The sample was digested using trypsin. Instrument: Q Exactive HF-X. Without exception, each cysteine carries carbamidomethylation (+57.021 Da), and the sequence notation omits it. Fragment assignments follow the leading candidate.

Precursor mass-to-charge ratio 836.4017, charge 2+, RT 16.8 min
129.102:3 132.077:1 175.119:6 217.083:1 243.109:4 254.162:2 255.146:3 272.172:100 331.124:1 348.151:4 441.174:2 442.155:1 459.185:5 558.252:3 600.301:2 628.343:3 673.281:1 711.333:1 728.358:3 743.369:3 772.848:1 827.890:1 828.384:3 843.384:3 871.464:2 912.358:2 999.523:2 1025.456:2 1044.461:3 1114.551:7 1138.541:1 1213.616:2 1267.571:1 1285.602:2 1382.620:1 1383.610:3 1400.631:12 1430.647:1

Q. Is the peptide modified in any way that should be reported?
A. Nope.

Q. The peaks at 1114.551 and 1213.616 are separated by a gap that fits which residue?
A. Difference 99.065, in line with valine (V) (residue mass 99.068).

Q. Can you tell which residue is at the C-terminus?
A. Arginine [R].

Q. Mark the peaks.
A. 175.12 y1; 217.08 b2; 243.11 internal NQ; 254.16 y2-H2O; 255.15 y2-NH3; 272.17 y2; 331.12 b3; 441.17 b4-H2O; 442.16 b4-NH3; 459.19 b4; 558.25 b5; 628.34 y5; 673.28 b6; 728.36 y12++; 743.37 y6; 827.89 prec-NH3++; 871.46 y7; 999.52 y8; 1044.46 b9; 1114.55 y9; 1213.62 y10; 1285.60 b11; 1382.62 b12-H2O; 1383.61 b12-NH3; 1400.63 b12

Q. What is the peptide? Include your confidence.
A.
1. DTNQVDQKDQLDPR (prob. 99%)

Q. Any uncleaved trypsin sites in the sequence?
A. The peptide has 1, after K8.

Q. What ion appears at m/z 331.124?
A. m/z 331.124 is b3: the first 3 residues (DTN), charge 1+.